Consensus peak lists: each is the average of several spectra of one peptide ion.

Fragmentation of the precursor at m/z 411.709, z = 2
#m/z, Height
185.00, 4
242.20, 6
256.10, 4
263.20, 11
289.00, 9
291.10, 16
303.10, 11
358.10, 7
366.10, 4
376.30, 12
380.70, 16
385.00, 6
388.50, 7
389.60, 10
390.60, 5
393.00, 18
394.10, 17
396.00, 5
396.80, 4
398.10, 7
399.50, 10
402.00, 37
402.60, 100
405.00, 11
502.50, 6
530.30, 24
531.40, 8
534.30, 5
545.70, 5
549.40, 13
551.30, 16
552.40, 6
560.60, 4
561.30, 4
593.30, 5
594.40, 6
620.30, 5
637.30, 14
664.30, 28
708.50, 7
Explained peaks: y2 289.00; y4 549.40; y5 664.30; b5 534.30; b3-18 256.10; a6 620.30; p-18^2 402.60
Peptide matches:
1) GTDFLNR | very likely, 95%
PTMs: none
Order not shown by the fragments: G1-T2, F4-L5, N6-R7

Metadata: organism=Schizosaccharomyces pombe. Acquired with CID fragmentation. MS2 resolution: low (0.5 m/z tolerance).